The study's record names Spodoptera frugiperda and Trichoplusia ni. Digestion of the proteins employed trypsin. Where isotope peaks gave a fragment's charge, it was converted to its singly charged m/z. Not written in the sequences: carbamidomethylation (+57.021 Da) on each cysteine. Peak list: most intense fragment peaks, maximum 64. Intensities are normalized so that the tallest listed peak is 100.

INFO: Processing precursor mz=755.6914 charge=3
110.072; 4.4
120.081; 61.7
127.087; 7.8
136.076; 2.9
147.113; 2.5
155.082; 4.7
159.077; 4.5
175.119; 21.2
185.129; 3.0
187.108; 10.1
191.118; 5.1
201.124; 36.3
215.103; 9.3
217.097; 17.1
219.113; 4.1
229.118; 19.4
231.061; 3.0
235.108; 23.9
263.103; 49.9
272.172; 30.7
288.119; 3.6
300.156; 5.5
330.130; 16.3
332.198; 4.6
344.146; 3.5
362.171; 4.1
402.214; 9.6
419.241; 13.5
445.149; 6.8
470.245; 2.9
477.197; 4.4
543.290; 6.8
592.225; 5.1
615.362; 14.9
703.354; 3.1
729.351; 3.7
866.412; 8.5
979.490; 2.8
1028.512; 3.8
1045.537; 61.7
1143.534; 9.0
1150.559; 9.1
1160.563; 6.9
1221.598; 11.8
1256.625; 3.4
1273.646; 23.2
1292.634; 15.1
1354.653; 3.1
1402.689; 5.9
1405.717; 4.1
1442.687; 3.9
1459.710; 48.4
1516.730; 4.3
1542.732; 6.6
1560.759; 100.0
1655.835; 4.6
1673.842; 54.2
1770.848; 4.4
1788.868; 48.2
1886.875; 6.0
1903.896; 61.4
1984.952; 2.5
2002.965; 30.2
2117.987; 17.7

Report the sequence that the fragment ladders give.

Precursor m/z 755.6914 at 3+ works out to 2264.052 Da neutral mass.

Beginning at water plus a proton (19.018), read the y ions from the C-terminus:
y1 175.119: +156.101 = R
y3 419.241: +244.122 = a gap that may be F + P, or L/I + M (this step gives no order)
y5 615.362: +196.121 = a gap that may be P + V (this step gives no order)
y ion 1045.537: +430.175 = unidentified residues
y ion 1160.563: +115.026 = D
y ion 1273.646: +113.083 = L/I
y ion 1402.689: +129.043 = E
y ion 1459.710: +57.021 = G
y ion 1560.759: +101.049 = T
y ion 1673.842: +113.083 = L/I
y ion 1788.868: +115.026 = D
y ion 1903.896: +115.028 = D
y ion 2002.965: +99.069 = V
y ion 2117.987: +115.022 = D
Whole peptide (MH+) minus the last y ion: 147.07 = F

The b ions, taken from the N-terminus, build up from a proton (1.007):
b2 263.103: +262.096 = a gap that may be D + F, or M + M (this step gives no order)
b3 362.171: +99.068 = V
b4 477.197: +115.026 = D
b5 592.225: +115.028 = D

That gives FDVDDLTGELD(430.175 Da)(196.121 Da)(244.122 Da)R; these steps do not settle the rest. L is written for L/I.

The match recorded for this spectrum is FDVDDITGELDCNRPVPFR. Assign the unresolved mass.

- C[Carbamidomethyl]NR: calculated 430.175, observed 430.175
- PV: calculated 196.121, observed 196.121
- PF: calculated 244.121, observed 244.122
Peptide mass: 2264.053 Da (calculated).

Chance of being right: 99%
Fragment annotation: 120.081 (Imm-F); 159.077 (int TG); 175.119 (y1); 187.108 (int DV-28); 201.124 (int DI-28); 215.103 (int DV); 229.118 (int DI); 231.061 (int DD); 235.108 (a2); 263.103 (b2); 288.119 (int TGE); 300.156 (int GEL); 330.130 (int DVD); 344.146 (int DDI); 362.171 (b3); 402.214 (y3-17); 419.241 (y3); 477.197 (b4); 592.225 (b5); 615.362 (y5); 1028.512 (y8-17); 1045.537 (y8); 1143.534 (y9-17); 1160.563 (y9); 1256.625 (y10-17); 1273.646 (y10); 1402.689 (y11); 1442.687 (y12-17); 1459.710 (y12); 1560.759 (y13); 1655.835 (y14-18); 1673.842 (y14); 1770.848 (y15-18); 1788.868 (y15); 1886.875 (y16-17); 1903.896 (y16); 1984.952 (y17-18); 2002.965 (y17); 2117.987 (y18)